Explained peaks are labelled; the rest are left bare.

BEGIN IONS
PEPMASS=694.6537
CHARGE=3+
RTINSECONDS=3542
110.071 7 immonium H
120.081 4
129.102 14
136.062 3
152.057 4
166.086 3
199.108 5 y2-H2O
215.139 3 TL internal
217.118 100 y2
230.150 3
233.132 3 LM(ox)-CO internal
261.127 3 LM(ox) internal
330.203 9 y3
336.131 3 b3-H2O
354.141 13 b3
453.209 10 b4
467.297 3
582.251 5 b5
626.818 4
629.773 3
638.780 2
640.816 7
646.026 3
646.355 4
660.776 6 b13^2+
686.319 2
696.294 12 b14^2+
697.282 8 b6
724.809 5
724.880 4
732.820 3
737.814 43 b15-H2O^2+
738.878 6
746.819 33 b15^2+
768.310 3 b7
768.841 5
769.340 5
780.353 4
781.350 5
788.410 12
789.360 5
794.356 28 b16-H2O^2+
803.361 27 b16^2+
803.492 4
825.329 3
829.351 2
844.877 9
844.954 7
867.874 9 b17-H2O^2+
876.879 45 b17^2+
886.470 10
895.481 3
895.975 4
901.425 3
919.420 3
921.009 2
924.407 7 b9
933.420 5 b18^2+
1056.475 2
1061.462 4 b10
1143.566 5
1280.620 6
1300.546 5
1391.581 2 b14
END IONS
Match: SEHVEDAGVHSGDATLM(ox)LPT
Probability: 0.99
Formula: C86H136N24O34S
Monoisotopic mass: 2080.9371 Da
Mass error: +1.0 ppm
Cleavages seen: 13 of 19

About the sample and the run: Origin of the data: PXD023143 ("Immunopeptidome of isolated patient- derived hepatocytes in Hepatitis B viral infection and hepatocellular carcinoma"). The sample was taken from Homo sapiens. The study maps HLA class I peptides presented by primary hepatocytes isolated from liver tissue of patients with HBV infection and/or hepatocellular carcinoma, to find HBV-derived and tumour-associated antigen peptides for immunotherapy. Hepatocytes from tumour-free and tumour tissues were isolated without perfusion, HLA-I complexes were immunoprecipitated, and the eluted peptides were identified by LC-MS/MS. Conditions of this sample: extract: HLA-I bound peptides (immunoprecipitation). Digestion: none; peptides measured without protease treatment. For these measurements the instrument was Orbitrap Fusion Lumos and fragmentation was done by HCD.